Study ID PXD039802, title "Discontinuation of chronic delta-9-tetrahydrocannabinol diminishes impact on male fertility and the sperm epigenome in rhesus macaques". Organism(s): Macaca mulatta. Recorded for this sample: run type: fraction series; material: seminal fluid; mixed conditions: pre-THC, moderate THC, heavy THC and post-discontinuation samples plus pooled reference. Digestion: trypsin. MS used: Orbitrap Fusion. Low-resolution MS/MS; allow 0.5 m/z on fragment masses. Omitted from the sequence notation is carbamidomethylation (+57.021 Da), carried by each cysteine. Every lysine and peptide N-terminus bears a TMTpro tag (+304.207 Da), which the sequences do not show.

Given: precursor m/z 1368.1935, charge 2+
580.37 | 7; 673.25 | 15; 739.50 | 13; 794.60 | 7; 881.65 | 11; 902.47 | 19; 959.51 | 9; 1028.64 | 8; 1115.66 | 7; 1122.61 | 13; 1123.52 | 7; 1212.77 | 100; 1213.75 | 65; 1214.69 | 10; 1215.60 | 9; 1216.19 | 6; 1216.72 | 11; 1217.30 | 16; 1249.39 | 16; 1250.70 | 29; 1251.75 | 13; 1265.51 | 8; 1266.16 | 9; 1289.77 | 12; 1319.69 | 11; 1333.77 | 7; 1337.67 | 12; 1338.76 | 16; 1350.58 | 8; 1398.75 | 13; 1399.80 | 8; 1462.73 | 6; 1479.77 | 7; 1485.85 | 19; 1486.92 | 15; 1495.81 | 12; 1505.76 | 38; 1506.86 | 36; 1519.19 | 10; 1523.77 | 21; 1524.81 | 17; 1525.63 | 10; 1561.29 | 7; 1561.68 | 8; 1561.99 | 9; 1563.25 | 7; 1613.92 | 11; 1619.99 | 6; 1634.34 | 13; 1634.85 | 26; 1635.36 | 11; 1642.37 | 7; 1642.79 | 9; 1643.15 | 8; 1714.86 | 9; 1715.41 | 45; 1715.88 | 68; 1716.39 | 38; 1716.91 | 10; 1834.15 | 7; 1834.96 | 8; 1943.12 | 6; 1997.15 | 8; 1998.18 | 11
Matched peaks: 580.37: y2, 739.50: b4, 794.60: y4, 881.65: y5, 902.47: b5, 959.51: b6, 1028.64: y6, 1115.66: y7, 1122.61: b7, 1123.52: b7 isotope, 1212.77: y8, 1213.75: y8 isotope, 1250.70: b8, 1251.75: b8 isotope, 1319.69: b9-H2O, 1337.67: b9, 1398.75: y9, 1399.80: y9 isotope, 1485.85: y10, 1486.92: y10 isotope, 1495.81: a10, 1505.76: b10-H2O, 1506.86: b10-H2O isotope, 1523.77: b10, 1524.81: b10 isotope, 1613.92: y11, 1834.15: y13, 1834.96: y13 isotope, 1997.15: y14
Top candidate: FASEYGYQSWPSFSTLEK
Probability correct: 0.99
Not ruled out: none found
Mods: only the fixed ones | Elemental formula: C116[13C]14H185N23[15N]4O37 | Calculated mass: 2734.3776 Da | Intensity explained: 53% | Backbone bonds with an ion: 12 of 17 | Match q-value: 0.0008 | Observed mass: 2734.372 Da | Residues whose order the peaks leave open: F1-E4, T15-L16, E17-K18